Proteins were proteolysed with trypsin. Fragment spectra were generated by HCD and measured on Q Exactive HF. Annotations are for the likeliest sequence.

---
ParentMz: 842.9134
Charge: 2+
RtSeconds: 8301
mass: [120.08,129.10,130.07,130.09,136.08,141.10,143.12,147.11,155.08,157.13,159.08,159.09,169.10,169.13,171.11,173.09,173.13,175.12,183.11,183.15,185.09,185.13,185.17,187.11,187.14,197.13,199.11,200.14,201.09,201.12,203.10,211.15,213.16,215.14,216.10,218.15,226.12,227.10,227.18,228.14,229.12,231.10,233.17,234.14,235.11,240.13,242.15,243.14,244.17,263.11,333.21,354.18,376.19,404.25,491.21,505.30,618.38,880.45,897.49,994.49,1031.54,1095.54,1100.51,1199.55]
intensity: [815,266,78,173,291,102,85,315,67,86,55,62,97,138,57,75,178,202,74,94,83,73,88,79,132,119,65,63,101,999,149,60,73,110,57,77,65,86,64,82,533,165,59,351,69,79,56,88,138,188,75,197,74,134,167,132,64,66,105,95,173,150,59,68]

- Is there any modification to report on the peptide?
  Yes (oxidation on M8).

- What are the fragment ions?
  120.08 (imm F) | 129.10 (y1-18) | 130.09 (y1-17) | 143.12 (int. AV-28) | 147.11 (y1) | 155.08 (int. TA-18) | 169.10 (int. VS-18) | 171.11 (int. AV) | 173.09 (int. TA) | 187.11 (int. VS) | 187.14 (int. LT-28) | 197.13 (int. LT-18) | 201.12 (a2) | 215.14 (int. LT) | 216.10 (int. TN) | 229.12 (b2) | 234.14 (y2) | 235.11 (int. FD-28) | 263.11 (int. FD) | 333.21 (y3) | 376.19 (b3) | 404.25 (y4) | 491.21 (b4) | 505.30 (y5) | 618.38 (y6) | 880.45 (y8) | 994.49 (y9) | 1031.54 (y10-64) | 1095.54 (y10)

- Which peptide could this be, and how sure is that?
  DIFDVTNM[Oxidation]DLTAVSK (confidence 99%)

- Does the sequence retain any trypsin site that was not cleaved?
  None present.

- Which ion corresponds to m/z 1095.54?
  m/z 1095.54 is assigned as y10, that is, the last 10 residues (TNMDLTAVSK), charge 1+.

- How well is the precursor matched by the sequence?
  +5.8 ppm, based on a calculated m/z of 842.9086.